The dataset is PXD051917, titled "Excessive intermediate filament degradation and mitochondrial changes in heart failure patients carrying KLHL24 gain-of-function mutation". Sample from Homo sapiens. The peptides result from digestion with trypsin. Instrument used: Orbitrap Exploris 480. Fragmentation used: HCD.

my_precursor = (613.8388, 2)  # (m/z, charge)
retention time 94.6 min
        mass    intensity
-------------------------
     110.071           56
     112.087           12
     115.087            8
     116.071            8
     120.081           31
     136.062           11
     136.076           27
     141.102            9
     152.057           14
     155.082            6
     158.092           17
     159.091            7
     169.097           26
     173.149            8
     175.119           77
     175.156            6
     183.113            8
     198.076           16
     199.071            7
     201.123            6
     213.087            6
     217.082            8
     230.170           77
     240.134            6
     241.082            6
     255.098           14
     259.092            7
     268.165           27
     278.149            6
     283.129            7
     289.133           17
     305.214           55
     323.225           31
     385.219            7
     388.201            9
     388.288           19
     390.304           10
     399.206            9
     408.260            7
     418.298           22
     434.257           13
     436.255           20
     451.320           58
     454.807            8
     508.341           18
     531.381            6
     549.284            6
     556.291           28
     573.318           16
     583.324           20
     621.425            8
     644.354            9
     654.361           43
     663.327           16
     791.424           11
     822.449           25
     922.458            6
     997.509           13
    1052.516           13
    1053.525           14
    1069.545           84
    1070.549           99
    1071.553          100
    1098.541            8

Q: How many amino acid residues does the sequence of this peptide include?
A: 8 residues in total.

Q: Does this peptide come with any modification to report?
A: Yes: a TMTpro tag on the N-terminus.

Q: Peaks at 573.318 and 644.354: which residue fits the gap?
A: Observed difference: 71.036. Matching residue: alanine (A). Residue mass: 71.037.

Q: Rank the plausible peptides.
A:
1) [+304.2071]-MFAPAVMR | 0.99

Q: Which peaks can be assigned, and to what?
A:
112.087 → immonium R-NH3
120.081 → immonium F
158.092 → y1-NH3
175.119 → y1
240.134 → APA internal
268.165 → PAV internal
289.133 → y2-NH3
305.214 → cleaved tag
388.201 → y3-NH3
399.206 → PAVM internal
408.260 → a1
436.255 → b1
556.291 → y5-NH3
573.318 → y5
583.324 → b2
644.354 → y6
654.361 → b3
791.424 → y7
822.449 → b5

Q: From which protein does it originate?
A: Cytochrome c oxidase assembly protein COX16 homolog, mitochondrial (COX16, Q9P0S2), residues 1 to 8.